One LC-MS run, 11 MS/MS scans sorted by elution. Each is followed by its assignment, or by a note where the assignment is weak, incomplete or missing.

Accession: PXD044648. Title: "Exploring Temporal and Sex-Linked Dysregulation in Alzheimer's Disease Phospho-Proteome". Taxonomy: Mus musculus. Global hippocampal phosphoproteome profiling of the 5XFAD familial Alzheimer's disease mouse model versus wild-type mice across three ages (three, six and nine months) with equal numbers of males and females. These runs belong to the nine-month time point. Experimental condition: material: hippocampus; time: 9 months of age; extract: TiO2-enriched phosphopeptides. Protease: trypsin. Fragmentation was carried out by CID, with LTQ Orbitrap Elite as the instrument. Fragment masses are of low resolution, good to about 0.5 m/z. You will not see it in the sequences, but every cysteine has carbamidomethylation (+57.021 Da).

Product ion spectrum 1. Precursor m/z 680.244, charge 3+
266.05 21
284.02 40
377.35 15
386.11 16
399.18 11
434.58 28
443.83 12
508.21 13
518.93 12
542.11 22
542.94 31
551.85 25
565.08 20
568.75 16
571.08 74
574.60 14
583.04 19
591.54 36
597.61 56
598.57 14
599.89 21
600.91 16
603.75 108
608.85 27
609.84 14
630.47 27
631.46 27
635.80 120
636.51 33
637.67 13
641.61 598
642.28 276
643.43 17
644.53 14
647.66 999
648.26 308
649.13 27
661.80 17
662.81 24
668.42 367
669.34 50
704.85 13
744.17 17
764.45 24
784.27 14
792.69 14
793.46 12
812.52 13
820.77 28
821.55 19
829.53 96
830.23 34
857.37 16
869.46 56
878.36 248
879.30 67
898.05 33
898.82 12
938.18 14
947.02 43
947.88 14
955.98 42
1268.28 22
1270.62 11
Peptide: DDSHSAEDS(ph)EDEKDDHK
Est. probability: 0.95
Could also be: -
Assigned peaks:
y2	284.02
y5	642.28
y15 3+	603.75
b5	542.11
b11	1268.28
b14 2+	820.77
b15 2+	878.36
b16 2+	947.02
y9-H3PO4 2+	542.94
b15-H3PO4 2+	829.53
b16-H3PO4 2+	898.05
precursor-H3PO4 3+	647.66
y5 isotope	643.43

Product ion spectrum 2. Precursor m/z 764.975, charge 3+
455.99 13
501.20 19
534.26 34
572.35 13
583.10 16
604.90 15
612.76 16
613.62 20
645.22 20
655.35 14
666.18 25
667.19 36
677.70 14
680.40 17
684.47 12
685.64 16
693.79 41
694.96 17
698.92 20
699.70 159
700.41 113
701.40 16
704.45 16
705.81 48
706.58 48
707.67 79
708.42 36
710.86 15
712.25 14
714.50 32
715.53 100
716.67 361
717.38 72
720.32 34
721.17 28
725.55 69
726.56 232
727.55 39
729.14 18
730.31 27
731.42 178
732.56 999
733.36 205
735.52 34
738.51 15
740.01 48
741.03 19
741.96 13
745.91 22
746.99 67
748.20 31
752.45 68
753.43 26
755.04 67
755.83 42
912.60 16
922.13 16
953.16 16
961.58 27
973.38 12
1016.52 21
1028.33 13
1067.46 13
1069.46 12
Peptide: RGGRDS(ph)DQDS(ph)AEEGTAEKPK
Est. probability: 0.60
Could also be: RGGRDSDQDS(ph)AEEGT(ph)AEKPK [0.15]; RGGRDS(ph)DQDSAEEGT(ph)AEKPK [0.10]
Assigned peaks under the best match:
y7	730.31
y13 2+	735.52
b17 2+	961.58
b19 3+	716.67
y13-H2O 2+ or b7-H3PO4	726.56
precursor-H3PO4 3+	732.56

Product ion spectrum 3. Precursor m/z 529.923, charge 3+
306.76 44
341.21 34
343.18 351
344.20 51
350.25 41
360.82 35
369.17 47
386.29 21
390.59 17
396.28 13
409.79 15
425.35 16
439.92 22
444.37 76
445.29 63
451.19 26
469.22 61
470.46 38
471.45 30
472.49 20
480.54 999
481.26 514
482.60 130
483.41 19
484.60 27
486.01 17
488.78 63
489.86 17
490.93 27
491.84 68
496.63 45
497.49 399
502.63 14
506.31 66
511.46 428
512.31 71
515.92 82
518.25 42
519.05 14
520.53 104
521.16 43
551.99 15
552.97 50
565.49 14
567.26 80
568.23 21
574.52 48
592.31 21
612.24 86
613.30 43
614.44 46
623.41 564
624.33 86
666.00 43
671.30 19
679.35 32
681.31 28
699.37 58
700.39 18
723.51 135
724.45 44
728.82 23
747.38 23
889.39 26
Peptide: AEGKQWCGNVPWR
Est. probability: 0.55
Could also be: -
Assigned peaks:
y10 2+	666.00
b4	386.29
b9 2+	515.92
y2-H2O	343.18

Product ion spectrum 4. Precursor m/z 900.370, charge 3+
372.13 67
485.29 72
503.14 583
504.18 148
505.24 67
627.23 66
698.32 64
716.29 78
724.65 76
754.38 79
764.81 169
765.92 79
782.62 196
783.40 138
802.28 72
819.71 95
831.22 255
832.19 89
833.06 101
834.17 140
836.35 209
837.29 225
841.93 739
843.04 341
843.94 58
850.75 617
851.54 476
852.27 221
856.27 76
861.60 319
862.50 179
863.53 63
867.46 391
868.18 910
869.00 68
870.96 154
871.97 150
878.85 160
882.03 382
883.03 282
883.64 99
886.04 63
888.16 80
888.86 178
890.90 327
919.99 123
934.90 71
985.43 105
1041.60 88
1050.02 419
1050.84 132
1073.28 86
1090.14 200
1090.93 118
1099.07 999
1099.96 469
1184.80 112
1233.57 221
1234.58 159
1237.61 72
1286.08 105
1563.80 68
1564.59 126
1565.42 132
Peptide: KIESEEDTNQERS(ph)PDNEDPGDSK
Est. probability: 0.60
Could also be: KIESEEDT(ph)NQERSPDNEDPGDSK [0.30]
Assigned peaks under the best match:
y5	503.14
y10	1073.28
y16 2+	934.90
y22 2+	1286.08
b6	716.29
b7	831.22
b15 2+	919.99
b17 2+	1041.60
b18 2+	1099.07
b21 2+	1233.57
y5-H2O	485.29
y13-H2O 2+	754.38
y16-H3PO4 2+	886.04
b6-H2O	698.32
b13-H3PO4 2+	764.81
b15-H3PO4 2+	870.96
b18-H3PO4 2+	1050.02
b18-H2O 2+	1090.14
b21-H3PO4 2+	1184.80
precursor-H3PO4 3+	868.18
y5 isotope	504.18
b7 isotope	832.19

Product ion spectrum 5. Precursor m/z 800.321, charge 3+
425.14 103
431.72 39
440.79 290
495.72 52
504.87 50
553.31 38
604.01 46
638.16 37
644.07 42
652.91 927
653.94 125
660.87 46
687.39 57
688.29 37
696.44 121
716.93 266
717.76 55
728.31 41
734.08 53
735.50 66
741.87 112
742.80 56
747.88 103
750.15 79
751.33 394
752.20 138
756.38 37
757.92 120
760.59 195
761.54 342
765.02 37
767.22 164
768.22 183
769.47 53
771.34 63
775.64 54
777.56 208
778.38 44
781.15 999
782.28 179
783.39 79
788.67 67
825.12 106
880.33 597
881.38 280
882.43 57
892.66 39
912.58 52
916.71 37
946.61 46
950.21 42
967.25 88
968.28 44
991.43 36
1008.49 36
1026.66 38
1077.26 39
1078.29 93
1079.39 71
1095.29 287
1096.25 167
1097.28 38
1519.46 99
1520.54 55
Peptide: SEMCENSEQPQAQPET(ph)PTQK
Est. probability: 0.60
Could also be: SEMCENSEQPQAQPETPT(ph)QK [0.40]
Assigned peaks under the best match:
y7	880.33
y7 2+	440.79
y8	1008.49
y11 2+	652.91
y12 2+	716.93
y13 2+	781.15
y14 2+	825.12
b8	967.25
b9	1095.29
b11 2+	660.87
b12 2+	696.44
b13	1519.46
b13 2+	760.59
y8-NH3	991.43
b6-NH3	734.08
b8-NH3	950.21
b9-H2O	1077.26
b9-NH3	1078.29
b13-H2O 2+ or b6	751.33
y7 isotope	881.38
b8 isotope	968.28
b9 isotope	1096.25
b13 isotope	1520.54

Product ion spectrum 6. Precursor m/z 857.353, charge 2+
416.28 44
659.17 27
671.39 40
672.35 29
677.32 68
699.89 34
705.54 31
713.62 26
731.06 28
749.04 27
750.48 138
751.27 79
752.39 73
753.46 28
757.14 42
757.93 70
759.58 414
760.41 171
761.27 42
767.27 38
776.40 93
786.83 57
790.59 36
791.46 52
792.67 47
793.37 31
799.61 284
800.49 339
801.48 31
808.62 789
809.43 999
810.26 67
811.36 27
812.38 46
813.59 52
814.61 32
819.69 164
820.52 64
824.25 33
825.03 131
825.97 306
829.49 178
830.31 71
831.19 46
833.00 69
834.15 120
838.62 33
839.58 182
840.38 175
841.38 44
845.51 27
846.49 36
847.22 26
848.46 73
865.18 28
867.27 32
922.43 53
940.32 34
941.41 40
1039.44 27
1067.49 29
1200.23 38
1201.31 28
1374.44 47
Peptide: SLSGSTNTVS(ph)S(ph)EGVTK
Est. probability: 0.30
Could also be: SLSGSTNTVS(ph)SEGVT(ph)K [0.20]; SLSGSTNTVSS(ph)EGVT(ph)K [0.15]
Assigned peaks under the best match:
y7	867.27
y9	1067.49
b9-H2O	829.49
precursor-H3PO4 2+	808.62

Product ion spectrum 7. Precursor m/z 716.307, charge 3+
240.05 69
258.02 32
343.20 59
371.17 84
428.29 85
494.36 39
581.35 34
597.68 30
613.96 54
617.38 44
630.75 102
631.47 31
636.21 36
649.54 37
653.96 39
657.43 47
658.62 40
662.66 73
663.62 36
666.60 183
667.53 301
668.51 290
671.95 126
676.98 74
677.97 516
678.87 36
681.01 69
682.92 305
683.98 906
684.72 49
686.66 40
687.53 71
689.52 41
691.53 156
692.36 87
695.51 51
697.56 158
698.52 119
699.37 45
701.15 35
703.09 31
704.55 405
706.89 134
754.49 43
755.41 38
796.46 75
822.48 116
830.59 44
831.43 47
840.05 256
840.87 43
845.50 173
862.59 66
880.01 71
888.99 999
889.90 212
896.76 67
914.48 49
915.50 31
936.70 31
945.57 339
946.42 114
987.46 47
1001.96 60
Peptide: GSLIST(ph)DSGNS(ph)LPDRNPEK
Est. probability: 0.60
Could also be: GSLIST(ph)DS(ph)GNSLPDRNPEK [0.15]; GSLISTDS(ph)GNS(ph)LPDRNPEK [0.15]; GSLIS(ph)TDSGNS(ph)LPDRNPEK [0.05]
Assigned peaks under the best match:
y7 2+	428.29
y11 2+	653.96
y14 2+	845.50
y15 2+	888.99
y16 2+	945.57
y16 3+	630.75
y17 2+	1001.96
b4	371.17
y14-H3PO4 2+	796.46
y15-H3PO4 2+	840.05
b10-H3PO4	914.48
y12 2+ or y18 3+	697.56
precursor-H3PO4 3+	683.98
b10-H3PO4 isotope	915.50

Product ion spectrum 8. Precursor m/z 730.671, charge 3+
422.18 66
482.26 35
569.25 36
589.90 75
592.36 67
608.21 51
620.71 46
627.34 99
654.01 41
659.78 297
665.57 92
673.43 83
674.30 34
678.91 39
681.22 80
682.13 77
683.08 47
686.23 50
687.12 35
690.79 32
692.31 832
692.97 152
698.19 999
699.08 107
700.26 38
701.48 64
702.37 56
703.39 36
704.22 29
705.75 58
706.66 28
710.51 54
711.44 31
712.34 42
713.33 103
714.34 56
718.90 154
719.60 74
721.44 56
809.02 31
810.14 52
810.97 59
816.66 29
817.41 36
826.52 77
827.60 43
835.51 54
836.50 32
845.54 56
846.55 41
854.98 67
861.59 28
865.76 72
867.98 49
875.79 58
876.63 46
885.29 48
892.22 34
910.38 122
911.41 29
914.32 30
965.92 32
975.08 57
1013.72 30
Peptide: LPTAVSLYS(ph)PTDEQSVM(ox)QK
Est. probability: 0.90
Could also be: -
Assigned peaks:
y3	422.18
y5	608.21
y11 2+	673.43
b5	482.26
b6	569.25
b8	845.54
b13-H2O 2+	718.90
precursor-H3PO4 3+	698.19

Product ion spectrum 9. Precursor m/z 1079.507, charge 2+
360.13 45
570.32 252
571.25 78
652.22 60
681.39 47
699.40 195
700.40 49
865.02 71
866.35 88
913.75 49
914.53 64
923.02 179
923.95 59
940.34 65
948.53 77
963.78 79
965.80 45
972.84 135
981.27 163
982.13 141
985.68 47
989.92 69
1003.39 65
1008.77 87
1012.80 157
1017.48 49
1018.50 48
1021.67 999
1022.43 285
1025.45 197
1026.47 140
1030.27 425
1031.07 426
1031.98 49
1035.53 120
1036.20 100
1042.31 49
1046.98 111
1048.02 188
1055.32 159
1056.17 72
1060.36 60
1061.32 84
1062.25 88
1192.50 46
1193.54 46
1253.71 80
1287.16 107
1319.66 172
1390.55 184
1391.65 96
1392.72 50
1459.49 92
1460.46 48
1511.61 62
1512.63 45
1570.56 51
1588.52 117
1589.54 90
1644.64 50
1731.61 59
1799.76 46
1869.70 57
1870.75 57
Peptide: TLVLSSS(ph)PTS(ph)PTQEPLAAAK
Est. probability: 0.45
Could also be: TLVLSS(ph)SPTS(ph)PTQEPLAAAK [0.35]; TLVLS(ph)SSPTS(ph)PTQEPLAAAK [0.10]
Assigned peaks under the best match:
y4	360.13
y6	570.32
y7	699.40
y10	1025.45
y11	1192.50
y13	1390.55
y15	1644.64
y16	1731.61
y16 2+	866.35
y17 2+	923.02
y18 2+	972.84
b13	1459.49
b14	1588.52
b17	1869.70
y7-H2O	681.39
b14-H2O	1570.56
precursor-H3PO4 2+	1030.27
y6 isotope	571.25
y7 isotope	700.40
y10 isotope	1026.47
y13 isotope	1391.65
b13 isotope	1460.46
b14 isotope	1589.54
b17 isotope	1870.75

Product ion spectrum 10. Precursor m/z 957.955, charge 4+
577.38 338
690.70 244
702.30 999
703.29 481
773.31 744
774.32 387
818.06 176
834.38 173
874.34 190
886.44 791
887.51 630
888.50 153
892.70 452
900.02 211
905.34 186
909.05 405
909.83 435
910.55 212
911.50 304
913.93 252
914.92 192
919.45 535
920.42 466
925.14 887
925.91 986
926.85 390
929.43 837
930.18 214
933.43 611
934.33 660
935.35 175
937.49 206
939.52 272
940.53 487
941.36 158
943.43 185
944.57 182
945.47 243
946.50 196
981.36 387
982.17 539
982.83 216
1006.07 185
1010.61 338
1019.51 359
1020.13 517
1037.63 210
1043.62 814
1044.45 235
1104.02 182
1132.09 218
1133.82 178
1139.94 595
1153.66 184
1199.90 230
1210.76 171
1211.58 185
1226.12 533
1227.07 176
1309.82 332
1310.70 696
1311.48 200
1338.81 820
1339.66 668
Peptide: VEAIPNS(ph)KSEEETS(ph)PLVTHQNPAGPVAIAPELESK
Est. probability: 0.35
Could also be: VEAIPNSKS(ph)EEETS(ph)PLVTHQNPAGPVAIAPELESK [0.20]; VEAIPNSKSEEET(ph)S(ph)PLVTHQNPAGPVAIAPELESK [0.05]; VEAIPNSKSEEETS(ph)PLVT(ph)HQNPAGPVAIAPELESK [0.05]
Assigned peaks under the best match:
y6	702.30
y7	773.31
y8	886.44
y11	1153.66
y12	1210.76
b8	919.45
b21 2+	1226.12
b24 2+	1338.81
y9-H2O	939.52
precursor-H3PO4 4+	933.43
y6 isotope	703.29
y7 isotope	774.32

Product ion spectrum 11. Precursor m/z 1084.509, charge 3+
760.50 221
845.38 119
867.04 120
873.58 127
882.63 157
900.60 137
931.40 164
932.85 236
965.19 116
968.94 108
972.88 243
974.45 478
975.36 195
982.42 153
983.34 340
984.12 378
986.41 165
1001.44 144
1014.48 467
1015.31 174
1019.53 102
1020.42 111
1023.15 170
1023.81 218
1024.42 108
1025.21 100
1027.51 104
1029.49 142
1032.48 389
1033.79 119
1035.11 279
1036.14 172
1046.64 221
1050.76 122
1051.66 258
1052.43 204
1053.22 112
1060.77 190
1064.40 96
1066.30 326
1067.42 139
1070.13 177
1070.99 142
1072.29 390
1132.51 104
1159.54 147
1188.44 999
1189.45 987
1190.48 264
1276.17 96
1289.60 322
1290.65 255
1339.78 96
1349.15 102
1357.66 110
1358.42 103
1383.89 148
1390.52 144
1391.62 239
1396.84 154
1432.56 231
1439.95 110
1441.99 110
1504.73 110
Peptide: KLES(ph)PPPSTNPFLEDETTPEMEELALEK
Est. probability: 0.55
Could also be: KLESPPPS(ph)TNPFLEDETTPEMEELALEK [0.20]; KLESPPPST(ph)NPFLEDETTPEMEELALEK [0.15]
Assigned peaks under the best match:
y10	1188.44
y11	1289.60
b15 2+	867.04
b16 2+	931.40
b18 2+	1032.48
b24 2+	1396.84
b18-H3PO4 2+	983.34
b26-H3PO4 2+	1439.95
b14-H3PO4 2+ or y13 2+	760.50
y15 2+ or b16-H3PO4 2+	882.63
y24 2+ or b12-H2O	1357.66
y11 isotope	1290.65